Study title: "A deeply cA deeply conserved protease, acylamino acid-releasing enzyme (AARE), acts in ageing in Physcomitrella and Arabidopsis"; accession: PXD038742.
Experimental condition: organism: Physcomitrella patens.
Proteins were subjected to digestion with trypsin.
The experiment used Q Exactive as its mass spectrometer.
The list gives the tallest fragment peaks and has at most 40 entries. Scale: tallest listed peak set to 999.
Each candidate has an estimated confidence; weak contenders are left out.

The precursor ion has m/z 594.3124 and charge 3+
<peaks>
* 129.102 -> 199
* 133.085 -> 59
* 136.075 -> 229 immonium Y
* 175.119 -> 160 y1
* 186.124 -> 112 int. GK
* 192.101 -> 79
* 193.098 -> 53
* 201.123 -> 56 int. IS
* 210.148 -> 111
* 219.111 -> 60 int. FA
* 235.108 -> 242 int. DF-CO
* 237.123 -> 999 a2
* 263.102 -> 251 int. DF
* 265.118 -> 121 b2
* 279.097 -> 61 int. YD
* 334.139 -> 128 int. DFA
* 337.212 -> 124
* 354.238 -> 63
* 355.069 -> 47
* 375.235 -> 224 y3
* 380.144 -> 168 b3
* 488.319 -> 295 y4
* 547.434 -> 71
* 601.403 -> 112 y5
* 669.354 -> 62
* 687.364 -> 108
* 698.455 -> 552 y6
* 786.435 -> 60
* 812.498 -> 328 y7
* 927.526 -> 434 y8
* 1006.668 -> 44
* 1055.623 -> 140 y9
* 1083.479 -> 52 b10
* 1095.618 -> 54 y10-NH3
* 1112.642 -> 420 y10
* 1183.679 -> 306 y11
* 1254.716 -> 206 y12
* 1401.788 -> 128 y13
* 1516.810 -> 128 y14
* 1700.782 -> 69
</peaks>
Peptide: TYDFAAGKDNPLISIR [99%]
Monoisotopic mass: 1779.9155 Da | Precursor error: -0.1 ppm | Share of listed intensity explained: 84% | From protein: Coatomer subunit alpha (LOC112279039, A0A2K1L2U3) | Protein positions: 342-357 | Precursor neutral mass: 1779.915 Da | Order not shown by the fragments: T1-Y2, S14-I15